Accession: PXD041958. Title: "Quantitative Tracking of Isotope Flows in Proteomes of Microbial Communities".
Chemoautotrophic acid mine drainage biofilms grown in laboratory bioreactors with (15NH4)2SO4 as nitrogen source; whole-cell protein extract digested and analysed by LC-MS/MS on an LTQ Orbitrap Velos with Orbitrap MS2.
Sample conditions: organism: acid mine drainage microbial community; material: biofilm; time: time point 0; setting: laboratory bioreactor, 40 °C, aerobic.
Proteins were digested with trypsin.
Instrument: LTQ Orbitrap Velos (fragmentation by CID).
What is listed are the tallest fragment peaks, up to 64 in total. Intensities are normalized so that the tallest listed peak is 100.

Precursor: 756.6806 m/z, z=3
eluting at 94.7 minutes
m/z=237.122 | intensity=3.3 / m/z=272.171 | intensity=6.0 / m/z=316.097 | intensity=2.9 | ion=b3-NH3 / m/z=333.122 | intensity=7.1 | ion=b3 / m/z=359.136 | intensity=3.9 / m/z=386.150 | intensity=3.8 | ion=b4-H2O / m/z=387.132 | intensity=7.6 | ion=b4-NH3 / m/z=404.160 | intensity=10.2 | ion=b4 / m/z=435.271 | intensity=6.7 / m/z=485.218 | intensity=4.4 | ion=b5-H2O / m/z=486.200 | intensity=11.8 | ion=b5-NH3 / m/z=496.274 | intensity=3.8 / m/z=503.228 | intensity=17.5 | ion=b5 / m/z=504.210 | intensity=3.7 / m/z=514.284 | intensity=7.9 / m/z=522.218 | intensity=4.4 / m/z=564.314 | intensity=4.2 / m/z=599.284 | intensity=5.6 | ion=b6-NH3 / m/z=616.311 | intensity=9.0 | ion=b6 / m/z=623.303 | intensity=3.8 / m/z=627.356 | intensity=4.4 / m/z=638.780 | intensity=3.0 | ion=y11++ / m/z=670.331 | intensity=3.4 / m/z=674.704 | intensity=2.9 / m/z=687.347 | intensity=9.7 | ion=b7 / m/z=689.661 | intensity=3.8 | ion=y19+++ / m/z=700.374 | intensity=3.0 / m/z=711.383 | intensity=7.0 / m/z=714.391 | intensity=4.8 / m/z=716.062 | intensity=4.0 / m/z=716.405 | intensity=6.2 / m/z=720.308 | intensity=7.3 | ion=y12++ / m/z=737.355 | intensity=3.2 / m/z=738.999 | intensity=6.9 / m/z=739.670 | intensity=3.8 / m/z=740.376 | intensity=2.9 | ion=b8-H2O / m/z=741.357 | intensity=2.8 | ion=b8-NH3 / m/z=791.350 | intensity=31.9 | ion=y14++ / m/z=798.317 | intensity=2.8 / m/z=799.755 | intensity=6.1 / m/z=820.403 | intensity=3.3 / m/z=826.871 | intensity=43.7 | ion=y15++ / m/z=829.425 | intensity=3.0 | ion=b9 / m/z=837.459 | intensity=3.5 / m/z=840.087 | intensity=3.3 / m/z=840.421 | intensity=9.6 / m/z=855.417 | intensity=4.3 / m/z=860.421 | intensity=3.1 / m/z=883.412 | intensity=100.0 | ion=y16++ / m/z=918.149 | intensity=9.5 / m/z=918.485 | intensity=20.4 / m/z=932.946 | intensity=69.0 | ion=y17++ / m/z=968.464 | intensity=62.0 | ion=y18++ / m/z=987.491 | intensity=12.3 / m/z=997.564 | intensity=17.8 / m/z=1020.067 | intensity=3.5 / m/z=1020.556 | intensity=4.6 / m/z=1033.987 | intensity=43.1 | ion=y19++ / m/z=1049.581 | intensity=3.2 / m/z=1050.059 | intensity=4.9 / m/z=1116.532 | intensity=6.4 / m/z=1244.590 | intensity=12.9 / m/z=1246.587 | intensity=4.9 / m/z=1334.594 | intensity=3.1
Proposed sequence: SNMAVIAAAYQ(deam)YAQ(deam)DHGWAAK
Est. probability: 0.45
Neutral mass: 2267.020 Da